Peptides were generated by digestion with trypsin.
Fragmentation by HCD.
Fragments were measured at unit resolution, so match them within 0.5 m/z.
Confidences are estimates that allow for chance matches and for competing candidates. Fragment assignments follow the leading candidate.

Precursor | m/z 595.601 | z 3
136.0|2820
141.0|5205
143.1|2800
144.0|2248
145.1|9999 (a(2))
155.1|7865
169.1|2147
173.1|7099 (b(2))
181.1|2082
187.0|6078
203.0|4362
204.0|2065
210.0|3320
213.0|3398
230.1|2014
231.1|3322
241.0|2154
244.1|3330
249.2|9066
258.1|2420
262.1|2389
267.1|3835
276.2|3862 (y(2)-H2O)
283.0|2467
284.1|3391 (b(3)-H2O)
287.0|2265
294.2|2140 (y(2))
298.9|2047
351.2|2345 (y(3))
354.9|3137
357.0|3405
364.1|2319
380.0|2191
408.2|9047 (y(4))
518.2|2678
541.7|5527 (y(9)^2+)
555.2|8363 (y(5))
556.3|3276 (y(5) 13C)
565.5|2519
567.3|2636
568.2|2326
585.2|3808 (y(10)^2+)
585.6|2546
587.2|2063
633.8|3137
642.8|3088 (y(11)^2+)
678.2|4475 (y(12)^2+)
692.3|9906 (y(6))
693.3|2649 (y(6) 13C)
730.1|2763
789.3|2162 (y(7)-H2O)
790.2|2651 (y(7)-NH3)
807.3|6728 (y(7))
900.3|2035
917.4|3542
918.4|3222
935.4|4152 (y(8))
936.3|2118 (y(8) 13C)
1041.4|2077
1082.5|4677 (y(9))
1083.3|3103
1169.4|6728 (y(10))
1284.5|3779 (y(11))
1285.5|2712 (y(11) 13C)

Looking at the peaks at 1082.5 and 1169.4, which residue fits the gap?
The gap is 86.9, which matches serine (S), residue mass 87.0.

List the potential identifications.
ATEGAADSFQDHFGGFK
Probability: 0.99

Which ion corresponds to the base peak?
The ion observed at m/z 145.1 is a(2). It represents the first 2 residues (AT), charge 1+, minus CO.

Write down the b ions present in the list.
b2.

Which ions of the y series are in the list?
y2, y3, y4, y5, y6, y7, y8, y9, y10, y11 and y12.